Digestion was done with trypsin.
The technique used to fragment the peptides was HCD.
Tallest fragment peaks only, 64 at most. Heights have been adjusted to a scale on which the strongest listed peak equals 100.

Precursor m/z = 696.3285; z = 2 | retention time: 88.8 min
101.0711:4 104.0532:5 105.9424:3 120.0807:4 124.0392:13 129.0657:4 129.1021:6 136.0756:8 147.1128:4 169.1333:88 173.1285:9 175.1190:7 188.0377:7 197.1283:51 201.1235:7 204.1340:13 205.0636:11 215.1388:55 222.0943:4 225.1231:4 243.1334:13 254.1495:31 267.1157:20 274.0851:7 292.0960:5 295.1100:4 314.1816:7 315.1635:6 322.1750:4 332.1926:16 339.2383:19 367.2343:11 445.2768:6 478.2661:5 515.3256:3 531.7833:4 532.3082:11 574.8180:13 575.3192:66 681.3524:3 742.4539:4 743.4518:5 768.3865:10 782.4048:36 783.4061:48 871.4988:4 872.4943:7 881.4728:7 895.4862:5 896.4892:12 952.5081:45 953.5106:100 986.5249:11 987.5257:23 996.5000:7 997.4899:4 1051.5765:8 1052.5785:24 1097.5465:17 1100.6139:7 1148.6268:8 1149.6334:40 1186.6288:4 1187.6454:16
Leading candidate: MYTDLSTIYER
P(correct): 0.80
Also possible: nothing close
Precursor neutral mass: 1390.642 Da
Peak assignments: 104.0532: immonium M, 136.0756: immonium Y, 175.1190: y1, 267.1157: a2, 295.1100: b2, 681.3524: y5, 768.3865: y6, 881.4728: y7, 996.5000: y8, 1097.5465: y9